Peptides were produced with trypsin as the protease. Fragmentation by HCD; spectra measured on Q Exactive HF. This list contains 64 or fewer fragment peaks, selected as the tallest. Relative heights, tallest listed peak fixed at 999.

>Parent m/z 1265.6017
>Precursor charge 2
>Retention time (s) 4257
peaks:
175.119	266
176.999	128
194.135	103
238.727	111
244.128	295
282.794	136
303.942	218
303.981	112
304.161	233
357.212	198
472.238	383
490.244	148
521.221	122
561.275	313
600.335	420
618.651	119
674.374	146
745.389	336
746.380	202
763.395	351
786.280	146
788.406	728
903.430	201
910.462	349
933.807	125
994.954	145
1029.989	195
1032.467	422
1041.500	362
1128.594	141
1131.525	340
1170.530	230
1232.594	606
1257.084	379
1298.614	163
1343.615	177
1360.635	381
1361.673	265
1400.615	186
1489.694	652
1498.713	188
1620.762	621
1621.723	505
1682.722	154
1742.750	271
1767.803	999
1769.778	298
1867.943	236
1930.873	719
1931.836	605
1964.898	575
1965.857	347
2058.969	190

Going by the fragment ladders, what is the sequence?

With m/z 1265.6017 and charge 2+, the precursor has a neutral mass of 2529.189 Da.

y series, read from the C-terminus, starting from water plus a proton (19.018):
y1 175.119: +156.101 = R
y2 304.161: +129.042 = E
y3 490.244: +186.083 = W
y4 561.275: +71.031 = A
y5 674.374: +113.099 = L/I
y6 788.406: +114.032 = N
y7 903.430: +115.024 = D
y8 1032.467: +129.037 = E
y9 1131.525: +99.058 = V
y11 1360.635: +229.110 = a gap that could be Q + T
y12 1489.694: +129.059 = E
y14 1767.803: +278.109 = a gap that could be D + Y, or F + M
y15 1930.873: +163.070 = Y
y16 2058.969: +128.096 = K
Mass difference, last y ion to MH+: 471.23 = a gap (residues unknown)

b ions: N-terminus first, starting mass one proton (1.007):
b2 244.128: +243.121 = a gap that could be D + K, or G + W, or R + S
b3 357.212: +113.084 = L/I
b4 472.238: +115.026 = D
b5 600.335: +128.097 = K
b6 763.395: +163.060 = Y
b7 910.462: +147.067 = F
b8 1041.500: +131.038 = M
b9 1170.530: +129.030 = E
b 1498.713: +328.183 = a gap (residues unknown)

What the steps support is [243.121]LDKYFME[229.110]VEDNLAWER; they leave the rest open. Any L could be I.

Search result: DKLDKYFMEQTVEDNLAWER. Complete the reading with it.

243.121: DK, 243.122 by calculation
229.110: QT, 229.106 by calculation
Whole peptide: calculated 2529.185 Da, measured 2529.189.

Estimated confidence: 99%
Peaks accounted for: 175.119 = y1; 244.128 = b2; 304.161 = y2; 357.212 = b3; 472.238 = b4; 490.244 = y3; 561.275 = y4; 600.335 = b5; 674.374 = y5; 745.389 = b6-H2O; 746.380 = b6-NH3; 763.395 = b6; 788.406 = y6; 903.430 = y7; 910.462 = b7; 1029.989 = y16 2+; 1032.467 = y8; 1041.500 = b8; 1131.525 = y9; 1170.530 = b9; 1232.594 = y10; 1257.084 = p-NH3 2+; 1298.614 = b10; 1343.615 = y11-NH3; 1360.635 = y11; 1489.694 = y12; 1498.713 = b12; 1620.762 = y13; 1767.803 = y14; 1930.873 = y15; 2058.969 = y16